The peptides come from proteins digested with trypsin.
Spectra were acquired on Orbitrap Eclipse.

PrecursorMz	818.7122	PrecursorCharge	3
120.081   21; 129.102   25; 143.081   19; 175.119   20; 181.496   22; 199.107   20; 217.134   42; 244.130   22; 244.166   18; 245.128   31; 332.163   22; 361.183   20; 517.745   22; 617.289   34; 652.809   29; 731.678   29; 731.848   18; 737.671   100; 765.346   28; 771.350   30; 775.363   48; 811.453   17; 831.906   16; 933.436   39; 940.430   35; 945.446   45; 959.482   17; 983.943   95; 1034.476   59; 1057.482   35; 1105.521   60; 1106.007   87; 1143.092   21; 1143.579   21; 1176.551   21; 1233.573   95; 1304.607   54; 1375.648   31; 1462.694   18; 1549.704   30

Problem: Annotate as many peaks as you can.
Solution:
m/z 175.119: y1 +R
m/z 361.183: y3 +GE
m/z 933.436: y8
m/z 1034.476: y9 +T
m/z 517.745: y9(2+)
m/z 1105.521: y10 +A
m/z 1176.551: y11 +A
m/z 1233.573: y12 +G
m/z 617.289: y12(2+)
m/z 1304.607: y13 +A
m/z 652.809: y13(2+)
m/z 1375.648: y14 +A
m/z 1462.694: y15 +S
m/z 731.848: y15(2+)
m/z 1549.704: y16 +S
m/z 775.363: y16(2+)
m/z 831.906: y17(2+) +L
m/z 940.430: y19(2+) +GC(cam)
m/z 983.943: y20(2+) +S
m/z 1057.482: y21(2+) +F
m/z 1106.007: y22(2+) +P
m/z 737.671: y22(3+)
m/z 771.350: y23(3+) +T
m/z 143.081: b2 +AA
m/z 244.130: b3 +T
m/z 199.107: int. TP
m/z 217.134: int. PF-28
m/z 245.128: int. PF
m/z 332.163: int. PFS
m/z 120.081: immonium F

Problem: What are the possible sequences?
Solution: AATPFSGC(cam)LSSAAGAATDAEKEGER
Probability: 99%